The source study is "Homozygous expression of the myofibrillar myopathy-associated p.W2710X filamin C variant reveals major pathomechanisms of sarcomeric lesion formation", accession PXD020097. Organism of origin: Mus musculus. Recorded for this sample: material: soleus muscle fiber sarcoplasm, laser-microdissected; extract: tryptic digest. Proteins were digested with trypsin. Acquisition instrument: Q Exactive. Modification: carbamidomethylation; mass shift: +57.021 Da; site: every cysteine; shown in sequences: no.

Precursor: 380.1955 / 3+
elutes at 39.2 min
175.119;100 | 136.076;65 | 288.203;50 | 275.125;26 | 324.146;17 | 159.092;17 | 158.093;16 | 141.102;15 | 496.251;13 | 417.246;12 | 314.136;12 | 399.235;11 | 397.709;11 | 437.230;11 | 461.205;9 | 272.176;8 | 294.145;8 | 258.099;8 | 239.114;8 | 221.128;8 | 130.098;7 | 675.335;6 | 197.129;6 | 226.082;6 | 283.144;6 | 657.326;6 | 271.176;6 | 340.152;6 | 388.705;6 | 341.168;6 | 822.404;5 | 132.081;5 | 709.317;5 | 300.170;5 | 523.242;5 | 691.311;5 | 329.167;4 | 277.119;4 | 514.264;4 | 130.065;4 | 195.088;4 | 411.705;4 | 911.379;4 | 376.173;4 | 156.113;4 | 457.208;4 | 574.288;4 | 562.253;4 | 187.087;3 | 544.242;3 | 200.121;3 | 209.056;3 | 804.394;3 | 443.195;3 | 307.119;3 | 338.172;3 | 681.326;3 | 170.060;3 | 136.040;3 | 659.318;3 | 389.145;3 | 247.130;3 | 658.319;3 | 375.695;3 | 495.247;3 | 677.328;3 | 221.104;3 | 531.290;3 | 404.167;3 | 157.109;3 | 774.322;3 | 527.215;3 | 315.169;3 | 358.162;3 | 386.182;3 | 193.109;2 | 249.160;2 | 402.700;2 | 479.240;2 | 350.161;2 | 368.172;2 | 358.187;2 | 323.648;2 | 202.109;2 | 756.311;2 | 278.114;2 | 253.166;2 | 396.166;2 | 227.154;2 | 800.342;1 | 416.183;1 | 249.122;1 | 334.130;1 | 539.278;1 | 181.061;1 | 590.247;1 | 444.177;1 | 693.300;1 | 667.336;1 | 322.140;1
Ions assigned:
y1	175.12
y3	417.25
y5	675.34
y5++	338.17
y6	822.40
y6++	411.71
b3++	159.09
y1-H2O	157.11
y1-NH3	158.09
y3-H2O	399.24
y3-H2O++	200.12
y5-H2O	657.33
y5-H2O++	329.17
y6-H2O	804.39
y6-H2O++	402.70
First choice: KSTFEELER
Confidence: tentative, 50%
Competing matches: KSTFEEELR [speculative, 30%]
The peaks leave doubt about the order of one residue pair.
Neutral mass: 1137.565 Da